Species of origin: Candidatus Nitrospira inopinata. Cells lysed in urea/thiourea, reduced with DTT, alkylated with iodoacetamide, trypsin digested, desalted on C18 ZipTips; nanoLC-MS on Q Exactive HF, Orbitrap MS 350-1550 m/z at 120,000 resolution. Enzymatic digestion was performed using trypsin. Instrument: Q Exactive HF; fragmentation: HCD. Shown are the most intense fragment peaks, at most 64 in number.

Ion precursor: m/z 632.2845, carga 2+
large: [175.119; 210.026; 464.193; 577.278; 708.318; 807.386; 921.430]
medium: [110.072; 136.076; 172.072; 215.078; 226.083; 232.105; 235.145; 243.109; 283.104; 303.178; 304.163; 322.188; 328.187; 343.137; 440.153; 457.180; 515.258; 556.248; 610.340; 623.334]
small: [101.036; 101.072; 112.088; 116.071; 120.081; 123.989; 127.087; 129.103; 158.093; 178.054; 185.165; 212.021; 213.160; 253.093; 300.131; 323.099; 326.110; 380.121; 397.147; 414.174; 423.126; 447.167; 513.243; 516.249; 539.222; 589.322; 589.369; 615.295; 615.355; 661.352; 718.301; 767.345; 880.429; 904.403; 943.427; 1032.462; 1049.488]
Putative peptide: (carb)-GNQNVMLC(cam)ER
Confidence in the match: leaning
Labelled peaks:
m/z 101.036: b1
m/z 101.072: imm. Q
m/z 112.088: imm. R-17
m/z 158.093: y1-17
m/z 175.119: y1
m/z 215.078: b2
m/z 243.109: int. NQ
m/z 304.163: y2
m/z 326.110: b3-17
m/z 343.137: b3
m/z 440.153: b4-17
m/z 447.167: y3-17
m/z 457.180: b4
m/z 464.193: y3
m/z 539.222: b5-17
m/z 556.248: b5
m/z 577.278: y4
m/z 708.318: y5
m/z 807.386: y6
m/z 904.403: y7-17
m/z 921.430: y7
m/z 1032.462: y8-17
m/z 1049.488: y8